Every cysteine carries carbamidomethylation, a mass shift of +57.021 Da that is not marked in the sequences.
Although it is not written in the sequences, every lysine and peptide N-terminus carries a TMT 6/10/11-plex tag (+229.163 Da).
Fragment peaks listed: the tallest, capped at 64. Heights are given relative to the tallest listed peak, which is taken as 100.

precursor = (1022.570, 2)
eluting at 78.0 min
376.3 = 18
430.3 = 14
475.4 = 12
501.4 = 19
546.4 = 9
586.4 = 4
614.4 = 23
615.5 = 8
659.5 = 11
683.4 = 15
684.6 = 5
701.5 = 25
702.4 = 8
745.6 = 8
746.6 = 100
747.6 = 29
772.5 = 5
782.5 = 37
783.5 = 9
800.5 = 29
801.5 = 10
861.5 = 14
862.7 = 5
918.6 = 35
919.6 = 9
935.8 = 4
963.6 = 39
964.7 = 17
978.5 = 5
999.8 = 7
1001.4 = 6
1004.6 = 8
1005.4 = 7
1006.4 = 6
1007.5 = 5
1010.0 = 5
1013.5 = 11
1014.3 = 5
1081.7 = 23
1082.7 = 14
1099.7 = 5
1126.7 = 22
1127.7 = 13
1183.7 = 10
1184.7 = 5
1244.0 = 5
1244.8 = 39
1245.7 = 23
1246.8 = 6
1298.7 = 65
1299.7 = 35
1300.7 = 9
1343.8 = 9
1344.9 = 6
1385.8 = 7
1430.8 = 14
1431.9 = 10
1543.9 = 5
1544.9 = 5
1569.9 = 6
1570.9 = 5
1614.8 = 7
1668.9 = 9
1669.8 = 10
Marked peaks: 376.3 is y1 +K | 475.4 is y2 +V | 546.4 is y3 +A | 659.5 is y4 +L | 746.6 is y5 +S | 861.5 is y6 +N[Deamidated] | 918.6 is y7 +G | 1081.7 is y8 +Y | 1244.8 is y9 +Y | 1343.8 is y10 +V | 1430.8 is y11 +S | 1543.9 is y12 +L | 1614.8 is y13 +A | 430.3 is b2 +AE | 501.4 is b3 +A | 614.4 is b4 +L | 701.5 is b5 +S | 800.5 is b6 +V | 963.6 is b7 +Y | 1126.7 is b8 +Y | 1183.7 is b9 +G | 1298.7 is b10 +N[Deamidated] | 1385.8 is b11 +S | 1569.9 is b13 +LA | 1668.9 is b14 +V | 683.4 is b5-H2O | 782.5 is b6-H2O | 586.4 is a4 | 1013.5 is precursor-H2O(2+) | 615.5 is b4 13C | 684.6 is b5-H2O 13C | 702.4 is b5 13C | 747.6 is y5 13C | 783.5 is b6-H2O 13C | 801.5 is b6 13C | 862.7 is y6 13C | 919.6 is y7 13C | 964.7 is b7 13C | 1082.7 is y8 13C | 1127.7 is b8 13C | 1184.7 is b9 13C | 1245.7 is y9 13C | 1299.7 is b10 13C | 1344.9 is y10 13C | 1431.9 is y11 13C | 1544.9 is y12 13C | 1570.9 is b13 13C | 1669.8 is b14 13C
Peptide call: AEALSVYYGN[Deamidated]SLAVK (almost certain, 99%)
Mods: deamidation on N10
Formula: C88[13C]8H152N18[15N]2O28
Calculated mass: 2043.1294 Da
Bond coverage: 13 of 14
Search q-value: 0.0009

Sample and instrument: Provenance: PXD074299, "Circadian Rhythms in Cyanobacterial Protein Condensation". Organism of origin: Synechococcus elongatus PCC 7942 = FACHB-805. The study asks how the circadian clock controls glycogen metabolism in the cyanobacterium Synechococcus elongatus PCC 7942, focusing on rhythmic condensation of glycogen synthase GlgA. Cells collected at dawn and dusk were separated into insoluble pellet and soluble supernatant fractions, and their proteomes were compared by TMT-labelled quantitative proteomics. The sample: strain: PCC 7942; time: dawn; extract: insoluble pellet fraction. Digestion: trypsin. Peptides were fragmented with CID and the spectra were recorded on Orbitrap Fusion Lumos. Fragment m/z values are accurate only to about 0.5.